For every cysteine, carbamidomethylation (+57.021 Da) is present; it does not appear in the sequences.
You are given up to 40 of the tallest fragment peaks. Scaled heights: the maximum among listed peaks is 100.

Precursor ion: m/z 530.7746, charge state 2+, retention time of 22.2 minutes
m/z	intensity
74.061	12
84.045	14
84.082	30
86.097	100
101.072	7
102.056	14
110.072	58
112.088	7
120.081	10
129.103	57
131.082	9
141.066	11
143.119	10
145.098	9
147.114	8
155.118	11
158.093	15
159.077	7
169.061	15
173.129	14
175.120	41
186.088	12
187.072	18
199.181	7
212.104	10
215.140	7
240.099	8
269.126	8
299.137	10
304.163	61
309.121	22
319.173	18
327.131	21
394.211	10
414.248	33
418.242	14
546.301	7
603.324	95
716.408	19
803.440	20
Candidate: EGASIGQVGSR - 0.99
Chemical formula: C42H73N15O17
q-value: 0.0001
From protein: DUF1318 domain-containing protein (KsCSTR_46470, A0A2C9CJF3)
Species: Kuenenia stuttgartiensis
Marked peaks: imm(E-18) = 84.045; imm(L/I) = 86.097; imm(Q) = 101.072; a1 = 102.056; imm(R-17) = 112.088; y1-17 = 158.093; a2 = 159.077; b2-18 = 169.061; y1 = 175.120; internal GQ = 186.088; b2 = 187.072; b3-18 = 240.099; y3 = 319.173; b4-18 = 327.131; y4 = 418.242; y5 = 546.301; y6 = 603.324; y7 = 716.408; y8 = 803.440

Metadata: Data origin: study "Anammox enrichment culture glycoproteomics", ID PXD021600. Species listed for the study: Candidatus Kuenenia stuttgartensis and Candidatus Brocadia sapporoensis. Experimental condition: material: enrichment culture biomass. Cleavage enzyme: trypsin. For these measurements the instrument was Q Exactive and fragmentation was done by HCD.